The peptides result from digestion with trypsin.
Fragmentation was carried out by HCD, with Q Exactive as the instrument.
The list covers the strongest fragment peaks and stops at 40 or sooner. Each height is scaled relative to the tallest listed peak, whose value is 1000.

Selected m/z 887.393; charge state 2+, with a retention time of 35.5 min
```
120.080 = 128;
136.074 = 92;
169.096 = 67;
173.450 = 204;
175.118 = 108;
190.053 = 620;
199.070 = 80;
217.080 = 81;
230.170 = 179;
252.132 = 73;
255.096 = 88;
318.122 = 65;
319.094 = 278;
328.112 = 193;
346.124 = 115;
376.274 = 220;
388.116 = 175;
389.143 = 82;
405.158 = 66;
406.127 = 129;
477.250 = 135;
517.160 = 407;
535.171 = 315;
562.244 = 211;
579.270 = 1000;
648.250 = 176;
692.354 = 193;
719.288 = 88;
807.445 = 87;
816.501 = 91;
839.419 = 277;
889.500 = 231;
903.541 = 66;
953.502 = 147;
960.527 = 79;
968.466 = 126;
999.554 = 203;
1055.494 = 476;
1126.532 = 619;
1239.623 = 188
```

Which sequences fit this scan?
1. [Acetyl]-M[Oxidation]ESEIASEFLPFC[Carbamidomethyl]R 99%

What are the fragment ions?
579.270 is y4, 190.053 is b1, 1126.532 is y9, 1055.494 is y8, 517.160 is b4-18, 535.171 is b4, 319.094 is b2, 839.419 is y6, 562.244 is y4-17, 328.112 is ESE-18 internal, 692.354 is y5, 1239.623 is y10, 648.250 is b5, 388.116 is b3-18, 406.127 is b3, 120.080 is immonium F, 968.466 is y7, 346.124 is ESE internal, 175.118 is y1, 255.096 is b2-64, 719.288 is b6, 217.080 is ES internal, 199.070 is ES-18 internal, 405.158 is PFC[Carbamidomethyl] internal, 318.122 is y2-17